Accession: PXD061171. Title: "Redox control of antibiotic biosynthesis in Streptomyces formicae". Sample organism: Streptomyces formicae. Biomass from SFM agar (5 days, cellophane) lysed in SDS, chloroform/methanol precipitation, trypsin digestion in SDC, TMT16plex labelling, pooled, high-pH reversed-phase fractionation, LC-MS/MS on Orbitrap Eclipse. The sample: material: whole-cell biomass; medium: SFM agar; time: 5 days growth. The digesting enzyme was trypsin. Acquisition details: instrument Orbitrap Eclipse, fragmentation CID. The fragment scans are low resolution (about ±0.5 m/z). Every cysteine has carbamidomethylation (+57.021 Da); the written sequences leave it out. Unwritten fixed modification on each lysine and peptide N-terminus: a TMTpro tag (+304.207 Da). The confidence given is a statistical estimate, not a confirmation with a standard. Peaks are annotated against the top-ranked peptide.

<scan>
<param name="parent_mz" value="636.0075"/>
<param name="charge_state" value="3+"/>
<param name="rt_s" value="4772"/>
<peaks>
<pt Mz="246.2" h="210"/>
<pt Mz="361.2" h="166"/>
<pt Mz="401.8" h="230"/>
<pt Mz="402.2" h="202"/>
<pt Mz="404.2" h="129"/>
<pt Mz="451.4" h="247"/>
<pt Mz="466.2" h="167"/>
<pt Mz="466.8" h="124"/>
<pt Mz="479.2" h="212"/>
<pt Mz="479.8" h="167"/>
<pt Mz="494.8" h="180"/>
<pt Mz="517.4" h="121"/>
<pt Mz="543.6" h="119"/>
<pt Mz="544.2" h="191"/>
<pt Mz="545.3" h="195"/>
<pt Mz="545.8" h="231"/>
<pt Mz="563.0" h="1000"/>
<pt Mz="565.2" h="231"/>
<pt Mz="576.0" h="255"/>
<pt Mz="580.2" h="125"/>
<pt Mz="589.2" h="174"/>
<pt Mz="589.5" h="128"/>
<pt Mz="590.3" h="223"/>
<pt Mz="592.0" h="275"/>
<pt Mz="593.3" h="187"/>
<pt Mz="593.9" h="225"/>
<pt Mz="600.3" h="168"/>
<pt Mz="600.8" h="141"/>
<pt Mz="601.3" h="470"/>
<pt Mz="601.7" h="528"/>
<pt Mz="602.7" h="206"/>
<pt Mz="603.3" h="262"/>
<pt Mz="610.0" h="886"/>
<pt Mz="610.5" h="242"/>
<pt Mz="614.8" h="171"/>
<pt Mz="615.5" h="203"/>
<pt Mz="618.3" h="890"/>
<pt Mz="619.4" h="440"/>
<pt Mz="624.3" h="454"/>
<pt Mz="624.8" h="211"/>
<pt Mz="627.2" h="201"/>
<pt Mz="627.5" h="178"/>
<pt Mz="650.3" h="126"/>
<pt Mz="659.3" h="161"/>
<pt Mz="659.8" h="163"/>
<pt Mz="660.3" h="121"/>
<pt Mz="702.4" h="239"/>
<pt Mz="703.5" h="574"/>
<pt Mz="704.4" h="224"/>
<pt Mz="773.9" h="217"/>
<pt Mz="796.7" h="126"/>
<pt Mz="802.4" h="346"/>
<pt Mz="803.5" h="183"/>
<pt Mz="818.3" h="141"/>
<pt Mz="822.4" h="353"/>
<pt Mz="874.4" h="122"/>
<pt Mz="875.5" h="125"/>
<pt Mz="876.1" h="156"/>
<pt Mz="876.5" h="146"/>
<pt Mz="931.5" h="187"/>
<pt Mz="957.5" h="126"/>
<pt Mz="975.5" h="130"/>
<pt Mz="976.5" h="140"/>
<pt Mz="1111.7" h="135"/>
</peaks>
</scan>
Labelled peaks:
* 246.2 = y2
* 361.2 = y3
* 589.2 = y5
* 702.4 = y6
* 975.5 = y9
* 404.2 = b1
* 517.4 = b2
* 703.5 = b4
* 802.4 = b5
* 931.5 = b6
* 494.8 = b7²⁺
* 545.3 = b8²⁺
* 659.3 = b10²⁺
* 704.4 = b4 13C
* 803.5 = b5 13C
Proposed peptide: VLGEVEGTDIDLDAR (99%)
Chemical formula: C75[13C]7H137N19[15N]2O30
Calculated monoisotopic mass: 1905.0016 Da
Share of listed intensity explained: 21%
Backbone bonds with an ion: 11 of 14
From protein: Putative sugar transporter (KY5_5761, A0A291QGE7)
Residues: 230-244